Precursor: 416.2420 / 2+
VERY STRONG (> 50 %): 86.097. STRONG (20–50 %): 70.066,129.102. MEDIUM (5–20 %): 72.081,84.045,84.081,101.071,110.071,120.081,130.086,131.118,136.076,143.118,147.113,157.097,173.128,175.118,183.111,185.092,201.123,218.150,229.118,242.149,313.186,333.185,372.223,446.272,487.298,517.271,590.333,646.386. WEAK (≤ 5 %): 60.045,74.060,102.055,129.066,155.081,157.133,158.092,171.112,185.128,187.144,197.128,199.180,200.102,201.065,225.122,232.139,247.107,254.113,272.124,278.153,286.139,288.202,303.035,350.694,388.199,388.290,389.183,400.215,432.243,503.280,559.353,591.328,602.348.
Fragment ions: {"immonium Q-NH3": 84.045, "immonium K-NH3": 84.081, "immonium L/I": 86.097, "immonium Q": 101.071, "y1-H2O": 129.102, "y1-NH3": 130.086, "y1": 147.113, "b2-NH3": 225.122, "b2": 242.149, "y2": 278.153, "b3": 313.186, "y3-H2O": 388.199, "y3-NH3": 389.183, "y5": 590.333}
Possible sequences:
* LQAIQMK - 0.65
* SPSLLASR picked at isotope +1 - 0.15
More than one sequence is compatible with the scan.
Neutral mass: 830.469 Da

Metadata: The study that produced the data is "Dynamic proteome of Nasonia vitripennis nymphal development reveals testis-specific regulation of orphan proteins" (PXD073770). Species of origin: Nasonia vitripennis. Digestion of the proteins employed trypsin. The peptides were measured on Q Exactive HF.